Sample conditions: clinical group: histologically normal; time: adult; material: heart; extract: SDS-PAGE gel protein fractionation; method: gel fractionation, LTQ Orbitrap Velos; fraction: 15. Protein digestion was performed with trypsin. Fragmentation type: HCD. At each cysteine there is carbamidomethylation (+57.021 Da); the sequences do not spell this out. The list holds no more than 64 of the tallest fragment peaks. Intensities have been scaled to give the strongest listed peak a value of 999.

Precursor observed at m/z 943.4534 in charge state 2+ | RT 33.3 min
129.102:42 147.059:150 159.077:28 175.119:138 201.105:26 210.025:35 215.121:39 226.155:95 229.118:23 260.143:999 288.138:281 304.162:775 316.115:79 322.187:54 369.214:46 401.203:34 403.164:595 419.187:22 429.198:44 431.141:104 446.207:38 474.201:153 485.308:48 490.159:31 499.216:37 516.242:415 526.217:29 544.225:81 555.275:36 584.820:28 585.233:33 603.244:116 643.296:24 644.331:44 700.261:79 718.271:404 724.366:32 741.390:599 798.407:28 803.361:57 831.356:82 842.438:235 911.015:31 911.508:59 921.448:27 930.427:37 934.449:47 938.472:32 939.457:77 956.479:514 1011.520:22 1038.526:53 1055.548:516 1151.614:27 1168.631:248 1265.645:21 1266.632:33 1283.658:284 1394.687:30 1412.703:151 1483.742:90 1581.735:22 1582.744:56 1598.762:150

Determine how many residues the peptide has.
Residues: 16.

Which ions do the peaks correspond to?
175.12 = y1 +R | 304.16 = y2 +E | 419.19 = y3 +D | 516.24 = y4 +P | 644.33 = y5 +K | 741.39 = y6 +P | 842.44 = y7 +T | 956.48 = y8 +N | 1055.55 = y9 +V | 1168.63 = y10 +I | 584.82 = y10++ | 1283.66 = y11 +D | 1412.70 = y12 +E | 1483.74 = y13 +A | 1598.76 = y14 +D | 288.14 = b2 +[+43.0058]-ML | 403.16 = b3 +D | 474.20 = b4 +A | 603.24 = b5 +E | 718.27 = b6 +D | 831.36 = b7 +I | 930.43 = b8 +V | 1582.74 = b14 | 499.22 = y4-NH3 | 724.37 = y6-NH3 | 938.47 = y8-H2O | 939.46 = y8-NH3 | 1038.53 = y9-NH3 | 1151.61 = y10-NH3 | 1265.65 = y11-H2O | 1266.63 = y11-NH3 | 1394.69 = y12-H2O | 1581.74 = y14-NH3 | 585.23 = b5-H2O | 700.26 = b6-H2O | 147.06 = a1 | 260.14 = a2 | 446.21 = a4 | 803.36 = a7 | 934.45 = precursor-H2O++ | 226.16 = PK internal | 229.12 = LD internal | 316.12 = DAE internal | 429.20 = LDAE internal | 431.14 = DAED internal

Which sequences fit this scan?
[+43.0058]-MLDAEDIVNTPKPDER [firm, 99%]

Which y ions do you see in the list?
y1, y2, y3, y4, y5, y6, y7, y8, y9, y10, y11, y12, y13 and y14.

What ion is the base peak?
m/z 260.143 = a2; the first 2 residues (ML), charge 1+, minus CO.